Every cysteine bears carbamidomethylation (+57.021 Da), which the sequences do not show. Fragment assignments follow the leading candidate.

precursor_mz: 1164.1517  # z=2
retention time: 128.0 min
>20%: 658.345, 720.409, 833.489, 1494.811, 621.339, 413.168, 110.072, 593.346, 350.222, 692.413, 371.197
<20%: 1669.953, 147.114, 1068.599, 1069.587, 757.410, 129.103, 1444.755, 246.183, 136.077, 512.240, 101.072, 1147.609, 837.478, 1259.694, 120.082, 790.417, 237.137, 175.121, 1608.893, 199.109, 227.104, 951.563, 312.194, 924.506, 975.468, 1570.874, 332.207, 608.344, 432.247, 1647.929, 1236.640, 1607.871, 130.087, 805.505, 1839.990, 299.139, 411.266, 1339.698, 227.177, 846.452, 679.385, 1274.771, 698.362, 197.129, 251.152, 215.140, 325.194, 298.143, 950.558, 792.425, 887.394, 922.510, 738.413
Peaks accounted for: 147.114 = y1 +K, 246.183 = y2 +V, 432.247 = y4 +AD, 658.345 = y6 +PE, 757.410 = y7 +V, 1068.599 = y10 +PTL, 1494.811 = y14, 1607.871 = y15 +I, 922.510 = y17 2+ +HV, 371.197 = b3 +LEQ, 621.339 = b5 +LH, 720.409 = b6 +V, 833.489 = b7 +I, 1259.694 = b11, 1570.874 = b14 +PTL, 1669.953 = b15 +V, 129.103 = y1-H2O, 130.087 = y1-NH3, 215.140 = a2, 593.346 = a5, 692.413 = a6, 197.129 = internal-VP, 199.109 = internal-PT, 227.104 = internal-PE, 237.137 = internal-HV, 251.152 = internal-LH, 298.143 = internal-PEA, 312.194 = internal-TLP, 350.222 = internal-LHV, 413.168 = internal-PEAD, 512.240 = internal-PEADV, 101.072 = imm. Q, 110.072 = imm. H
Peptide call: LEQLHVIPDTLPTLVPEADVK [0.99]
Mass error: +4.5 ppm
Share of listed intensity explained: 72%
Backbone bonds with an ion: 11 of 20
Protein: Large ribosomal subunit protein mL38 (CAALFM_C203560CA, Q5AHD3)
Position in protein: 170-190
Species: Candida albicans

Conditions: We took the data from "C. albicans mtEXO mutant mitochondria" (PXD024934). The sample is from Candida albicans. Sample details: material: isolated mitochondria; extract: FASP trypsin digest. The peptides come from proteins digested with trypsin. MS/MS on LTQ Orbitrap Elite, fragmentation by HCD.